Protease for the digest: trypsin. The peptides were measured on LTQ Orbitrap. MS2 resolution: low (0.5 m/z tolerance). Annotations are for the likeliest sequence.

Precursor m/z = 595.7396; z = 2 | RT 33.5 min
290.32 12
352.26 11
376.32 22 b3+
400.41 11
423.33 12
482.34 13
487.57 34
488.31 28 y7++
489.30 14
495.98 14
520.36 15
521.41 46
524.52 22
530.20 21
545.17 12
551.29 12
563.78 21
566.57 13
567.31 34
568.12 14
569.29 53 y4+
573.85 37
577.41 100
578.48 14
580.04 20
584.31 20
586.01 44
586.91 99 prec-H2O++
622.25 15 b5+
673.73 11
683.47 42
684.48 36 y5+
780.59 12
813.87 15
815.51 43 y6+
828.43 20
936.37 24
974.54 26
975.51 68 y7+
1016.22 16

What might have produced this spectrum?
- TNC[Carbamidomethyl]MDC[Carbamidomethyl]LDR[Label:13C(6)]: secure, 99%

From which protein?
Phosphatidylinositol-3-phosphatase SAC1 (SAC1, P32368), residues 390 to 398.

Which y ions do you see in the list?
y4, y5, y6 and y7.

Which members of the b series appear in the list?
b3 and b5.